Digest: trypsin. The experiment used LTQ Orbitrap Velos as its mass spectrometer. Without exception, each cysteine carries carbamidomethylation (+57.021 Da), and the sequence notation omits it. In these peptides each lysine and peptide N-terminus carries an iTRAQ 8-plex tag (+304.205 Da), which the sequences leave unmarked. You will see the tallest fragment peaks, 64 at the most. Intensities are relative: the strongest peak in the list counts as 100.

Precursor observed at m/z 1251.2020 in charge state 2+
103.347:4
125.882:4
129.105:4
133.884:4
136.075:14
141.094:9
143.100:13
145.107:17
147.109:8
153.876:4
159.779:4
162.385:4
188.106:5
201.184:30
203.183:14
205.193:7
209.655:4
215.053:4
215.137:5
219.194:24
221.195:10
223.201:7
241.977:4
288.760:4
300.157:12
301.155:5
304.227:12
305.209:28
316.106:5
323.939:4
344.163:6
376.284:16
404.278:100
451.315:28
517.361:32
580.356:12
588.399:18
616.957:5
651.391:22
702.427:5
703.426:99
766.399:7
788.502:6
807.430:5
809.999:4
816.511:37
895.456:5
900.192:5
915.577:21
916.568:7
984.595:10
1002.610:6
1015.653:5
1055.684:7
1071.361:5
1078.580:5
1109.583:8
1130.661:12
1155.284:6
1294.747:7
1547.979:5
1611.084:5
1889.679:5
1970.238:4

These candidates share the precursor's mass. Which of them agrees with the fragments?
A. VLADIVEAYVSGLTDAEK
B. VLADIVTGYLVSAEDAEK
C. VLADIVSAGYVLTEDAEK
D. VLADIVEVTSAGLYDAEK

Answer: C

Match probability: 0.99
Matched peaks: 451.315 [y1 +K]; 580.356 [y2 +E]; 651.391 [y3 +A]; 895.456 [y5 +ED]; 1109.583 [y7 +LT]; 404.278 [b1 +V]; 517.361 [b2 +L]; 588.399 [b3 +A]; 703.426 [b4 +D]; 816.511 [b5 +I]; 915.577 [b6 +V]; 1002.610 [b7 +S]; 1130.661 [b9 +AG]; 984.595 [b7-H2O]; 376.284 [a1]; 215.137 [LT internal]; 136.075 [Y immonium]; 305.209 [tag ion]